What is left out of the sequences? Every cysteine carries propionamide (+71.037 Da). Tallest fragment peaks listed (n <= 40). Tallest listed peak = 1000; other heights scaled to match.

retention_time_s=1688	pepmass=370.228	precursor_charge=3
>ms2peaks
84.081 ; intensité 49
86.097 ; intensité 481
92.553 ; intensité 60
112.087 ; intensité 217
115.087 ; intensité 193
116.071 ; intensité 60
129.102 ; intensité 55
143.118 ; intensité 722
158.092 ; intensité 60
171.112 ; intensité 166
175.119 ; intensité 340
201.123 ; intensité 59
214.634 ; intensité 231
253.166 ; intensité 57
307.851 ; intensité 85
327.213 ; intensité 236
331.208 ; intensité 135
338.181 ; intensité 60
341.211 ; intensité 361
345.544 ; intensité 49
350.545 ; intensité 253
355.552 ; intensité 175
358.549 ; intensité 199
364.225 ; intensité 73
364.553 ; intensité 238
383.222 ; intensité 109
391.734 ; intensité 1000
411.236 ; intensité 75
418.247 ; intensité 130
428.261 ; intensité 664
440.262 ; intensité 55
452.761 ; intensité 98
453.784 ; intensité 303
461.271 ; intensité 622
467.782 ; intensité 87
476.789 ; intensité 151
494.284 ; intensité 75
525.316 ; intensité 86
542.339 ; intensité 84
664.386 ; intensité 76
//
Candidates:
- GLRPTRPGVR - firm, 99%
Mods: none; Formula: C47H85N19O12; Cleavages seen: 7 of 9; Species: Bos taurus; Specificity: one end was not made by the enzyme
Fragment annotation: 175.119 y1 | 331.208 y3 | 428.261 y4 | 214.634 y4++ | 391.734 y7++ | 171.112 b2 | 327.213 b3 | 525.316 b5 | 341.211 b6++ | 418.247 b8++ | 467.782 b9++ | 158.092 y1-NH3 | 411.236 y4-NH3 | 383.222 y7-NH3++ | 461.271 y8-NH3++ | 664.386 b6-NH3 | 143.118 a2 | 364.225 prec-H2O+++ | 364.553 prec-NH3+++ | 86.097 imm. L/I | 112.087 imm. R-NH3

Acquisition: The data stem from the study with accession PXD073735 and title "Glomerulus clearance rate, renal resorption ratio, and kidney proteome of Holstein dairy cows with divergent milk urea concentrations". The sample was prepared from Bos taurus. Sample details: strain: German Holstein; material: kidney cortex and medulla; medium: total mixed ration, 15% crude protein. enzyme=trypsin. For these measurements the instrument was Q Exactive HF.